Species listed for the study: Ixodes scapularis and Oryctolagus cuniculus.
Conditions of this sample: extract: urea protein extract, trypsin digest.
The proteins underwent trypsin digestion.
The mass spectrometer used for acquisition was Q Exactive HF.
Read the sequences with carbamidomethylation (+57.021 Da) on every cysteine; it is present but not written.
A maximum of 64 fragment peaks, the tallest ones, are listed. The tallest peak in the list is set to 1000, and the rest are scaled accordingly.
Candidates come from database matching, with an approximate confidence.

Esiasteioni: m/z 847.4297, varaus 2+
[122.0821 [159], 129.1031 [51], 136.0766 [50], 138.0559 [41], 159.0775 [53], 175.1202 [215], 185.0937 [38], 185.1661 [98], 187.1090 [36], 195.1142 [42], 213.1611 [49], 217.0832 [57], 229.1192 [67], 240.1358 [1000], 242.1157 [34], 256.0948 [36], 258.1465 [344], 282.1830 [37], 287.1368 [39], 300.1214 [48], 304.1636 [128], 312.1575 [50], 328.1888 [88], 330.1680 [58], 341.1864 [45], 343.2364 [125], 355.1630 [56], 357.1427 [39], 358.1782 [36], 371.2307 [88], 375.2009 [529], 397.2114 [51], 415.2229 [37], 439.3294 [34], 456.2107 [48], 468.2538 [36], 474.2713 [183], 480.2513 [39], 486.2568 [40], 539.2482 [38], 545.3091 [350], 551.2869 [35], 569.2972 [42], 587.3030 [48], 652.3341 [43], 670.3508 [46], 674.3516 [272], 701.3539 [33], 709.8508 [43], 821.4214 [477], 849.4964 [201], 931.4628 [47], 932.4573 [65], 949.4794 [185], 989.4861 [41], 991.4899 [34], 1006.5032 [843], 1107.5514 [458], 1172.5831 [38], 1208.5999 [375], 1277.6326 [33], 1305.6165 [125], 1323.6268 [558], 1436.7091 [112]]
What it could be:
1) ASVIDTTGQFEAVAER (confidence 99%)
Formula: C72H116N20O27 | Theoretical neutral mass: 1692.8319 Da | Intensity explained: 84% | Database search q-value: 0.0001 | Precursor neutral mass: 1692.845 Da
What each peak is: 175.1202 [y1], 304.1636 [y2], 375.2009 [y3], 474.2713 [y4], 545.3091 [y5], 674.3516 [y6], 821.4214 [y7], 949.4794 [y8], 1006.5032 [y9], 1107.5514 [y10], 1208.5999 [y11], 1323.6268 [y12], 1436.7091 [y13], 159.0775 [b2], 258.1465 [b3], 371.2307 [b4], 486.2568 [b5], 587.3030 [b6], 287.1368 [y2-NH3], 358.1782 [y3-NH3], 931.4628 [y8-H2O], 932.4573 [y8-NH3], 1305.6165 [y12-H2O], 709.8508 [y13-H2O++], 240.1358 [b3-H2O], 569.2972 [b6-H2O], 670.3508 [b7-H2O], 343.2364 [a4], 185.1661 [VI-CO internal], 187.1090 [SV internal], 213.1611 [VI internal], 217.0832 [DT internal], 229.1192 [ID internal], 312.1575 [IDT-H2O internal], 328.1888 [VID internal], 330.1680 [IDT internal], 415.2229 [SVID internal]